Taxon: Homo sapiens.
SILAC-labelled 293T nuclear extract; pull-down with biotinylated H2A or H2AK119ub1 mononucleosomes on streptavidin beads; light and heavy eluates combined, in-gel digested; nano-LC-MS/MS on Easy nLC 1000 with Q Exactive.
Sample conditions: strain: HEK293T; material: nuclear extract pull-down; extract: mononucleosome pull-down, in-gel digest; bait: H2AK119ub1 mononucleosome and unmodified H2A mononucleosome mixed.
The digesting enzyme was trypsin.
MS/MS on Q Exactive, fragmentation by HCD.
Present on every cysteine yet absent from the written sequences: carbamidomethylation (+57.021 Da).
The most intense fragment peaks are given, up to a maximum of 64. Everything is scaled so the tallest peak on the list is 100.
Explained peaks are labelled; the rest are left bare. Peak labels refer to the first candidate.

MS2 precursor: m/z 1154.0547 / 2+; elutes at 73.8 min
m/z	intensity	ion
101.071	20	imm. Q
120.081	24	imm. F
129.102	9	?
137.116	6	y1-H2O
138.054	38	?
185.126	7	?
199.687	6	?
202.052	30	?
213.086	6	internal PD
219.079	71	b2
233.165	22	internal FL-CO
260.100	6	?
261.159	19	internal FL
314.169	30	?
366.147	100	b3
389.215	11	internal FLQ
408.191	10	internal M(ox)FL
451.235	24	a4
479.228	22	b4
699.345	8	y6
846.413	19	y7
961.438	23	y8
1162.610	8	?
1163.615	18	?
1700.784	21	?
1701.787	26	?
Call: AM(ox)FLQPDLDSLVDFSTNNQK(+8)
Posterior probability: 90%
Chemical formula: C94[13C]6H155N23[15N]2O35S | Monoisotopic mass: 2306.0980 Da | Error: -1.4 ppm | Matched intensity: 66% | Bonds covered: 6 of 19 | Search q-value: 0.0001 | Protein match: Myb-binding protein 1A (MYBBP1A, Q9BQG0) | Position in protein: 412-431 | Species: Homo sapiens